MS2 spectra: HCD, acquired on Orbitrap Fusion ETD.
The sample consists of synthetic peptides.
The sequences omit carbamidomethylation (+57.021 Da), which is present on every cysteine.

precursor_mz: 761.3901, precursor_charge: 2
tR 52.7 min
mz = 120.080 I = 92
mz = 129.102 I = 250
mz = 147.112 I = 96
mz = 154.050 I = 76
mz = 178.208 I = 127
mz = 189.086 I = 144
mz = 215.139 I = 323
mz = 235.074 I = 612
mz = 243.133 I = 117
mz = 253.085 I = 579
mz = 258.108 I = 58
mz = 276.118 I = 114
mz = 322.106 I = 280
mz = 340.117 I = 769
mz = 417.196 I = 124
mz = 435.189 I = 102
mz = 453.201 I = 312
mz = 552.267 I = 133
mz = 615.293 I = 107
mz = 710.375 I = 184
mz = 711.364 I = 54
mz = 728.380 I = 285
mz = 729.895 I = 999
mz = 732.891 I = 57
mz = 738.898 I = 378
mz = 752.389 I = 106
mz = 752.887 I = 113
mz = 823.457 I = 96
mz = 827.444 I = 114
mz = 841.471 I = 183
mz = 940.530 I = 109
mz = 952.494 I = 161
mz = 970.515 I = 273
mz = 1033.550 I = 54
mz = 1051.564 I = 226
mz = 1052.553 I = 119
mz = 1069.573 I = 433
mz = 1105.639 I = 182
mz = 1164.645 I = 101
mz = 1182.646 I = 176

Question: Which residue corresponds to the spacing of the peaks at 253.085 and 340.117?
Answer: A difference of 87.032 is observed; it matches serine (S), residue mass 87.032.

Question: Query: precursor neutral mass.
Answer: That works out to 1520.766 Da: (m/z − 1.00728) × 2.

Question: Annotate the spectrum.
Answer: y2-CH4SO at 189.09, a2 at 215.14, y2-H2O at 235.07, b2 at 243.13, y2 at 253.09, y3-CH4SO at 276.12, y3-H2O at 322.11, y3 at 340.12, y4-H2O at 435.19, y4 at 453.20, y5 at 552.27, b5 at 615.29, b6-H2O at 710.38, b6-NH3 at 711.36, b6 at 728.38, p-H2O^2+ at 752.39, p-H2O^2+ M+1 at 752.89, b7-H2O at 823.46, b7 at 841.47, b8-H2O at 952.49, b8 at 970.52, b9-H2O at 1051.56, b9-NH3 at 1052.55, b9 at 1069.57, b10-H2O at 1164.65, b10 at 1182.65

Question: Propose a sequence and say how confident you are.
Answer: EIEDKILEVLSM(+15.99)S (high)